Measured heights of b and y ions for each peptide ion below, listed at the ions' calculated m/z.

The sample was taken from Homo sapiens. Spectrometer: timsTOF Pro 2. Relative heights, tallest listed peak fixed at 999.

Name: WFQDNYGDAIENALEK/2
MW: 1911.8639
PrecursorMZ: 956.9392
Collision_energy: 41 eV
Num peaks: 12
276.155 333 y2
389.239 873 y3
462.214 230 b3
574.320 471 y5
577.241 218 b4
691.283 471 b5
703.362 505 y6
816.446 494 y7
911.368 241 b7
1059.532 999 y10
1222.595 230 y11
1579.724 666 y14

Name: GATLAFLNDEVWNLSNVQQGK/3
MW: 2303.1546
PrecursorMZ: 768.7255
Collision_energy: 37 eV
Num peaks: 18
332.193 543 y3
343.198 389 b4
414.235 282 b5
437.243 630 y8++
460.251 523 y4
559.320 241 y5
673.363 288 y6
674.387 315 b7
760.395 999 y7
873.479 154 y8
903.457 469 b9
987.522 436 y9
1032.500 302 b10
1131.568 261 b11
1173.601 168 y10
1401.712 342 y12
1431.690 436 b13
1630.782 235 y14

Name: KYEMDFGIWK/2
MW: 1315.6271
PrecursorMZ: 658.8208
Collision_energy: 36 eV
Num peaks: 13
292.166 324 b2
333.192 999 y2
421.208 666 b3
503.298 683 y4
650.366 606 y5
667.276 341 b5
765.393 299 y6
814.344 495 b6
871.365 640 b7
896.433 188 y7
984.450 512 b8
1025.476 341 y8
1188.539 470 y9

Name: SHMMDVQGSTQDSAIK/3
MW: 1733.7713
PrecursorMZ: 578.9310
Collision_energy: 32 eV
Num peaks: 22
225.098 283 b2
244.093 442 b4++
260.197 333 y2
301.607 424 b5++
331.234 100 y3
356.139 456 b3
381.703 461 y7++
418.266 205 y4
487.179 579 b4
517.759 351 y10++
533.293 251 y5
567.293 278 y11++
602.206 821 b5
659.264 169 b12++
661.352 374 y6
701.275 999 b6
762.399 255 y7
829.333 233 b7
849.431 123 y8
886.355 123 b8
906.453 397 y9
1034.511 178 y10

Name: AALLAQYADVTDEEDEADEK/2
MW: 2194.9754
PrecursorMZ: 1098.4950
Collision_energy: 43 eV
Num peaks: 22
256.166 543 b3
276.155 256 y2
369.250 639 b4
391.182 927 y3
440.287 536 b5
462.219 328 y4
568.345 655 b6
591.262 599 y5
706.289 559 y6
731.409 999 b7
802.446 408 b8
835.332 448 y7
917.473 232 b9
964.374 184 y8
1016.541 200 b10
1079.401 464 y9
1117.589 80 b11
1180.449 488 y10
1279.517 248 y11
1394.544 240 y12
1465.581 168 y13
1628.645 352 y14

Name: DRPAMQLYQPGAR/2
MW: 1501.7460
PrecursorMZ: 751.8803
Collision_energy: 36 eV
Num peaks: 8
400.230 999 y4
699.324 634 b6
812.408 365 b7
932.495 206 y8
975.472 840 b8
1063.535 428 y9
1103.530 634 b9
1231.625 650 y11

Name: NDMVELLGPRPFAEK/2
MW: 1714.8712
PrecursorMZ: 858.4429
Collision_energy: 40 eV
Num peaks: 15
230.077 646 b2
361.118 787 b3
460.186 999 b4
589.229 525 b5
702.313 383 b6
815.397 737 b7
844.468 717 y7
872.418 515 b8
901.489 111 y8
1014.573 383 y9
1125.572 91 b10
1127.657 101 y10
1256.700 878 y11
1355.768 222 y12
1569.773 717 b14

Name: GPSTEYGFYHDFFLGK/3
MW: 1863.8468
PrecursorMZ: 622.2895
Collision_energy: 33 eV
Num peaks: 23
204.134 999 y2
242.114 386 b3
317.218 500 y3
343.161 550 b4
432.224 873 y7++
464.287 525 y4
472.204 600 b5
513.756 424 y8++
587.290 379 y9++
611.355 367 y5
615.801 443 y10++
692.289 303 b7
697.332 538 y11++
726.382 512 y6
761.854 506 y12++
812.378 272 y13++
839.357 259 b8
855.894 398 y14++
863.441 253 y7
1026.504 228 y8
1173.573 291 y9
1230.594 417 y10
1522.700 57 y12

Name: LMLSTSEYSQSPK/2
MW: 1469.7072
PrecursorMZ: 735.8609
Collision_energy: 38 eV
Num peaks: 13
245.132 241 b2
445.248 897 b4
459.256 999 y4
546.288 496 y5
546.296 314 b5
709.352 583 y6
838.394 357 y7
925.426 430 y8
925.434 372 b8
1026.474 460 y9
1113.506 139 y10
1226.590 372 y11
1227.556 635 b11

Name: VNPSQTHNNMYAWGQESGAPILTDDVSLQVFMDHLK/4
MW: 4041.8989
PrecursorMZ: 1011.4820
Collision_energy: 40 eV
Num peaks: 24
496.731 999 b9++
562.251 921 b10++
627.310 511 b6
643.323 888 y5
643.783 877 b11++
790.392 588 y6
800.852 611 b14++
864.881 621 b15++
929.402 522 b16++
986.016 377 y17++
992.454 977 b9
1017.519 211 y8
1021.535 411 y18++
1036.948 688 b19++
1050.046 522 y19++
1093.562 899 y20++
1158.083 533 y21++
1222.112 755 y22++
1250.623 710 y23++
1286.558 511 b11
1357.595 621 b12
1364.109 999 b25++
1543.675 577 b13
1546.757 777 y13